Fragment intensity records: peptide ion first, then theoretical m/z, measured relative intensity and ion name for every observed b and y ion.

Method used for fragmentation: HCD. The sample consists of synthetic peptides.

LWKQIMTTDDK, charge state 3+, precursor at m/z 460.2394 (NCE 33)
147.113, 0.592 [y1]
262.140, 0.874 [y2]
290.135, 0.028 [y5^2]
300.171, 0.202 [b2]
335.208, 0.028 [b5^2]
377.167, 0.340 [y3]
428.266, 0.083 [b3]
476.226, 0.021 [y8^2]
478.214, 0.421 [y4]
501.776, 0.016 [b8^2]
540.274, 0.227 [y9^2]
556.324, 0.359 [b4]
579.262, 1.000 [y5]
669.408, 0.131 [b5]
710.303, 0.390 [y6]
823.387, 0.216 [y7]
951.445, 0.206 [y8]
1079.540, 0.031 [y9]

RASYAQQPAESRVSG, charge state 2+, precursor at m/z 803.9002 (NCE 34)
163.071, 0.119 [y2]
228.146, 0.056 [b2]
262.140, 0.052 [y3]
403.201, 0.103 [b7^2]
418.241, 0.066 [y4]
451.728, 0.043 [b8^2]
478.241, 0.127 [b4]
505.273, 1.000 [y5]
549.278, 0.213 [b5]
551.767, 0.067 [b10^2]
673.334, 0.596 [b12^2]
677.337, 0.315 [b6]
766.384, 0.133 [b14^2]
802.405, 0.572 [y8]
805.395, 0.864 [b7]
930.464, 0.149 [y9]
973.485, 0.124 [b9]
1058.522, 0.150 [y10]
1102.528, 0.631 [b10]
1129.560, 0.154 [y11]
1189.560, 0.113 [b11]
1292.623, 0.103 [y12]
1379.655, 0.130 [y13]
1450.692, 0.158 [y14]

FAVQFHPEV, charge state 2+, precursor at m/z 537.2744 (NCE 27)
118.086, 0.250 [y1]
219.113, 0.936 [b2]
318.181, 0.120 [b3]
344.182, 0.248 [y3]
428.222, 0.155 [y7^2]
628.309, 0.243 [y5]
756.367, 0.588 [y6]
855.436, 1.000 [y7]
926.473, 0.456 [y8]

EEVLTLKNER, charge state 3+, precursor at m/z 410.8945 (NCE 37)
175.119, 0.275 [y1]
259.092, 0.030 [b2]
273.653, 0.138 [y4^2]
304.162, 0.088 [y2]
330.195, 0.169 [y5^2]
358.161, 0.009 [b3]
380.719, 0.300 [y6^2]
418.204, 0.544 [y3]
437.261, 0.124 [y7^2]
486.795, 0.014 [y8^2]
546.299, 1.000 [y4]
659.383, 0.489 [y5]
760.431, 0.506 [y6]
873.515, 0.091 [y7]

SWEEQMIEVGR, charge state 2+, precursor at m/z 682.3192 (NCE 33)
175.119, 0.116 [y1]
232.140, 0.325 [y2]
274.119, 0.982 [b2]
331.209, 0.319 [y3]
403.161, 0.226 [b3]
460.251, 0.497 [y4]
532.204, 0.079 [b4]
573.336, 0.453 [y5]
660.262, 0.030 [b5]
704.376, 0.542 [y6]
791.303, 0.037 [b6]
832.435, 0.491 [y7]
961.477, 0.708 [y8]
1090.520, 1.000 [y9]

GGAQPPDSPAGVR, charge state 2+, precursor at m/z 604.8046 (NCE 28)
175.119, 0.013 [y1]
186.087, 0.076 [b3]
314.146, 0.394 [b4]
399.709, 0.010 [y8^2]
448.235, 0.110 [y9^2]
512.265, 0.038 [y10^2]
798.410, 0.036 [y8]
895.463, 1.000 [y9]
1023.522, 0.022 [y10]

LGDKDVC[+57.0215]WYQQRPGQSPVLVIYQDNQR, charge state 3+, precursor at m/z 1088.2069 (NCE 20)
175.119, 0.220 [y1]
414.235, 0.402 [b4]
417.220, 0.913 [y3]
529.262, 0.557 [b5]
628.330, 0.867 [b6]
660.306, 0.237 [y5]
672.867, 0.133 [y11^2]
775.364, 0.540 [b12^2]
788.361, 0.382 [b7]
823.369, 0.585 [y6]
857.450, 0.451 [y15^2]
916.431, 0.271 [b15^2]
935.500, 0.567 [y16^2]
936.453, 0.573 [y7]
959.947, 0.386 [b16^2]
974.440, 0.296 [b8]
999.529, 0.377 [y17^2]
1035.522, 0.278 [y8]
1058.007, 0.244 [b18^2]
1063.559, 0.658 [y18^2]
1114.549, 0.325 [b19^2]
1137.503, 0.217 [b9]
1145.090, 0.708 [y19^2]
1148.606, 0.202 [y9]
1164.084, 0.474 [b20^2]
1220.626, 0.402 [b21^2]
1238.130, 0.491 [y20^2]
1265.562, 0.149 [b10]
1302.157, 0.163 [b22^2]
1318.145, 1.000 [y21^2]
1344.727, 0.270 [y11]
1367.680, 0.393 [y22^2]
1423.700, 0.654 [b24^2]
1425.193, 0.541 [y23^2]